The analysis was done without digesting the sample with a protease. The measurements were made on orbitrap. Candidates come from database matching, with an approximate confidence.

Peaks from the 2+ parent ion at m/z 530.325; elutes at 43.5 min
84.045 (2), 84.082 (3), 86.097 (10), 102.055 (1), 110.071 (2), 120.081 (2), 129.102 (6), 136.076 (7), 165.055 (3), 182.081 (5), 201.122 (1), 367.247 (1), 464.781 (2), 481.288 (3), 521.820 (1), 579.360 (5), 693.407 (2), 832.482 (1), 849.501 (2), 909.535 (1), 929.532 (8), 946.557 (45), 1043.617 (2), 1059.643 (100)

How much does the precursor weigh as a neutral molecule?
Take the m/z, subtract 1.00728, multiply what remains by 2, and you get 1058.635 Da.

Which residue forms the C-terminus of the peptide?
Leucine or isoleucine, written L/I.

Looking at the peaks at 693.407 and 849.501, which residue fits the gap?
Gap of 156.094 observed, consistent with residue mass 156.101 for arginine (R).

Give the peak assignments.
* 579.360 = y5
* 693.407 = y6
* 849.501 = y7
* 946.557 = y8
* 367.247 = b3
* 481.288 = b4
* 464.781 = b8²⁺
* 832.482 = y7-NH3
* 929.532 = y8-NH3
* 521.820 = prec-NH3²⁺
* 1059.643 = prec
* 86.097 = imm(L/I)

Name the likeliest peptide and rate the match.
IPRNPPPRL
Confidence in the match: 99%

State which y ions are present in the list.
y5, y6, y7 and y8.